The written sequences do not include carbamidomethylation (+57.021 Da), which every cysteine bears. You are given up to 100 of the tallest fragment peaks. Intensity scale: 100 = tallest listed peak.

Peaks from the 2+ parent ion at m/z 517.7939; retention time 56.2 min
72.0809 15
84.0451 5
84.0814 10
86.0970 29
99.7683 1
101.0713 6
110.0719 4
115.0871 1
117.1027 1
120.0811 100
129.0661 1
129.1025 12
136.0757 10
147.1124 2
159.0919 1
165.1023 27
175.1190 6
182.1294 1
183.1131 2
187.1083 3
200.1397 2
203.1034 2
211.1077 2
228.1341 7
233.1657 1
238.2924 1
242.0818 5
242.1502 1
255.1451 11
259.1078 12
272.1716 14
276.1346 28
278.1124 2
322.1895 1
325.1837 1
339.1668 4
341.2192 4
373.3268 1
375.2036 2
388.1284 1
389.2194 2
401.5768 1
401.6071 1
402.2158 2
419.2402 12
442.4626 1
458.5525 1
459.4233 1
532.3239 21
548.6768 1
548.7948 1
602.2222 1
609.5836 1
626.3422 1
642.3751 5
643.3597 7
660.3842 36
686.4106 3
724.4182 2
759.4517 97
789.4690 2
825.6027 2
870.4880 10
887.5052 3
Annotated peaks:
y1 175.1190
y2 272.1716
y3 419.2402
y4 532.3239
y5 660.3842
y6 759.4517
y7 887.5052
b2 276.1346
b3 375.2036
y2-NH3 255.1451
y3-NH3 402.2158
y5-NH3 643.3597
y7-NH3 870.4880
b2-NH3 259.1078
internal QV-CO 200.1397
internal QV 228.1341
internal QL 242.1502
internal VQL 341.2192
internal QLF 389.2194
imm. V 72.0809
imm. Q-NH3 84.0451
imm. L/I 86.0970
imm. Q 101.0713
imm. F 120.0811
Sequence: FQVQLFPR (prob. 0.99)
PTMs: none
Chemical formula: C50H75N13O11
Explained intensity: 78%
Cleavages seen: 7 of 7
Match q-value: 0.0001
Source protein: Protein phosphatase methylesterase 1 (A0A3Q0KVG9)
Position in protein: 414-421
Measured neutral mass: 1033.573 Da
Residues whose order the peaks leave open: none

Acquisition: Sample origin: Schistosoma mansoni. Experimental condition: material: esophageal fragment; time: adult, 45 days after mouse infection. Enzymatic digestion was performed using trypsin.